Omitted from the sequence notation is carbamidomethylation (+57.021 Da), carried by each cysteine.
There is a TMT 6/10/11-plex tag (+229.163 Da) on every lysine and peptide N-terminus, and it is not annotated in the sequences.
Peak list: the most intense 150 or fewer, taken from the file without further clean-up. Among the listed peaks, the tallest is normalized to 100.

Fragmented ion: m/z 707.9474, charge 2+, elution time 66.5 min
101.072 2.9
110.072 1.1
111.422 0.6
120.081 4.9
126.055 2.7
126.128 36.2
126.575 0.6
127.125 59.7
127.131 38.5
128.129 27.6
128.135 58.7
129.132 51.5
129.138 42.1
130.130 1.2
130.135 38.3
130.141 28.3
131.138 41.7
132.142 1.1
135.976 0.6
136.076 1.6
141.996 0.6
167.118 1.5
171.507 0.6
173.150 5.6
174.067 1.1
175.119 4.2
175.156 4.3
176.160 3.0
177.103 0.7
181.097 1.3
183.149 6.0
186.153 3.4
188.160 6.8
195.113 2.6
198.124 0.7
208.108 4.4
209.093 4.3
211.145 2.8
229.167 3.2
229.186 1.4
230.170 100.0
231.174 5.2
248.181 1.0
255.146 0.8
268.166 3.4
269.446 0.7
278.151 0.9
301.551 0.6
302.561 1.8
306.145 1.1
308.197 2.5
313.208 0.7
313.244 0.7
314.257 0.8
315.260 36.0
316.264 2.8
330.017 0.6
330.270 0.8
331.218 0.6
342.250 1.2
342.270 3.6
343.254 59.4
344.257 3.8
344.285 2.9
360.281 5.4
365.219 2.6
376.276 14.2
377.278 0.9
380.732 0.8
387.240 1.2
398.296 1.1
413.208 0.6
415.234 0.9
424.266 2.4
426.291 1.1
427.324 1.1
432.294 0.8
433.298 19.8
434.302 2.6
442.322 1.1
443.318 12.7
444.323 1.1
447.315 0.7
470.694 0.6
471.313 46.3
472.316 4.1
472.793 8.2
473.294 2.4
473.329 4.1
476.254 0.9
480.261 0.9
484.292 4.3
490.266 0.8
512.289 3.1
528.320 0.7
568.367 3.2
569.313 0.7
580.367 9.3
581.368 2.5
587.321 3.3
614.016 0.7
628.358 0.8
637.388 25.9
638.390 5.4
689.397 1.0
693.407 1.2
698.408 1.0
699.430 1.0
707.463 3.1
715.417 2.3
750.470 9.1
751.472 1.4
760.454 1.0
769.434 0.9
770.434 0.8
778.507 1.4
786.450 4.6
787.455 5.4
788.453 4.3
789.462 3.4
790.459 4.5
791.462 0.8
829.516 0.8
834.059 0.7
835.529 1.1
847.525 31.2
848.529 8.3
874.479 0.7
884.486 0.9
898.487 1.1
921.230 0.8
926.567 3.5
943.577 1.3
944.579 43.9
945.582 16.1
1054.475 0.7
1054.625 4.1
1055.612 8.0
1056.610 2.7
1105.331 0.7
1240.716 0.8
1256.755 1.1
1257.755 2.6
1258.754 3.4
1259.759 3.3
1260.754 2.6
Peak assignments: 101.07: imm. Q, 120.08: imm. F, 126.13: reporter ion, 127.13: reporter ion, 127.13: reporter ion, 128.13: reporter ion, 128.14: reporter ion, 129.13: reporter ion, 129.14: reporter ion, 130.13: reporter ion, 130.14: reporter ion, 130.14: reporter ion, 131.14: reporter ion, 132.14: reporter ion+i, 167.12: internal PP-CO, 183.15: internal PL-CO, 195.11: internal PP, 211.15: internal PL, 230.17: cleaved tag, 231.17: cleaved tag+i, 268.17: internal PLG, 308.20: internal PPL, 315.26: a1, 316.26: a1+i, 343.25: b1, 344.26: b1+i, 365.22: internal PPLG, 376.28: y1, 377.28: y1+i, 415.23: internal PLGF, 424.27: y6²⁺, 433.30: y2, 434.30: y2+i, 443.32: a2, 444.32: a2+i, 471.31: b2, 472.32: b2+i, 472.79: y7²⁺, 473.29: y7²⁺+i, 512.29: internal PPLGF, 568.37: b3, 569.31: internal PPLGFG, 580.37: y3, 581.37: y3+i, 637.39: y4, 638.39: y4+i, 699.43: precursor-NH3²⁺, 750.47: y5, 751.47: y5+i, 778.51: b5, 835.53: b6, 847.53: y6, 848.53: y6+i, 944.58: y7, 945.58: y7+i, 1055.61: y8-NH3, 1056.61: y8-NH3+i
What it could be:
* IQPPLGFGK 99%
PTMs: only the fixed ones
Elemental formula: C62[13C]8H113N13[15N]2O15
Calculated mass: 1413.8750 Da
Precursor error: +3.7 ppm
Share of listed intensity explained: 85%
Order taken from the database: none

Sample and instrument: Sample species: Mus musculus. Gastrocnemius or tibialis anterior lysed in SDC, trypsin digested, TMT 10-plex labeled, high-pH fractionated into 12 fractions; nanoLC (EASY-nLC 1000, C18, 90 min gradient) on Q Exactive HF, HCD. The sample: material: skeletal muscle. Protease: trypsin. What were the spectra measured on? Q Exactive HF.